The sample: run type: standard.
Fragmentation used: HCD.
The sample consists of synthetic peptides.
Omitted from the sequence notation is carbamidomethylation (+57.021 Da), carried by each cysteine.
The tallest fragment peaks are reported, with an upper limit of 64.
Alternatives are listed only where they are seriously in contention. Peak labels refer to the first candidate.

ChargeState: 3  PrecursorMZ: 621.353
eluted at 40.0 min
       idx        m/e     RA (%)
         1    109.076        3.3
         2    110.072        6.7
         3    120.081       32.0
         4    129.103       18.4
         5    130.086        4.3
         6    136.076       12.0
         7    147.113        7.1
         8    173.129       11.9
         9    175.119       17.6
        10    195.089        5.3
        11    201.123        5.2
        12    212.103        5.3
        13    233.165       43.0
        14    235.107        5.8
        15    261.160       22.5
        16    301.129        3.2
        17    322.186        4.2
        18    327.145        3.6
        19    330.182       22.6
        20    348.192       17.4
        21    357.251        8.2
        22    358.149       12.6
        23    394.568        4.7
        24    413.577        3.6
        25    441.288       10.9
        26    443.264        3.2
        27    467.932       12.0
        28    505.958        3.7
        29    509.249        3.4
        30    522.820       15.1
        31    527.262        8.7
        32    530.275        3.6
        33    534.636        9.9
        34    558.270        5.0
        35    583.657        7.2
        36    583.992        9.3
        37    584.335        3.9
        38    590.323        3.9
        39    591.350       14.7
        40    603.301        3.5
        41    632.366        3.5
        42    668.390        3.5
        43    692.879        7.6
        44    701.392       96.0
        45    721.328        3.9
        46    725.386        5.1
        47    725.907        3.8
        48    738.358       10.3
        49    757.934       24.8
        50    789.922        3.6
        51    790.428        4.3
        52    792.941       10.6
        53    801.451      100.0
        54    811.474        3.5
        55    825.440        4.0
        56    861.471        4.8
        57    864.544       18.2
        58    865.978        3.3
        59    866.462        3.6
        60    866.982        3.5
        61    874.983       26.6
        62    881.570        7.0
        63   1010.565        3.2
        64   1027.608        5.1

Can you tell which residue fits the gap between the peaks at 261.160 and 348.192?
Taking the difference yields 87.032, in agreement with serine (S), residue mass 87.032.

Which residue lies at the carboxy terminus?
Residue: arginine (R).

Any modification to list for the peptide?
No, there is none to report.

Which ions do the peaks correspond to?
175.119 (y1), 881.570 (y8), 441.288 (y8^2+), 522.820 (y9^2+), 591.350 (y10^2+), 701.392 (y12^2+), 757.934 (y13^2+), 801.451 (y14^2+), 534.636 (y14^3+), 874.983 (y15^2+), 583.657 (y15^3+), 261.160 (b2), 348.192 (b3), 864.544 (y8-NH3), 1027.608 (y9-NH3), 692.879 (y12-NH3^2+), 792.941 (y14-NH3^2+), 865.978 (y15-H2O^2+), 330.182 (b3-H2O), 443.264 (b4-H2O), 233.165 (a2), 173.129 (int. SI-CO), 195.089 (int. GH), 201.123 (int. SI), 235.107 (int. FS), 301.129 (int. HY), 358.149 (int. YGH), 110.072 (H immonium), 120.081 (F immonium), 136.076 (Y immonium), 583.992 (y15^3+ 13C)

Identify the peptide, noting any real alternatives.
IFSIYGHYPVVRAALR
Estimated confidence: 0.99
Not ruled out: -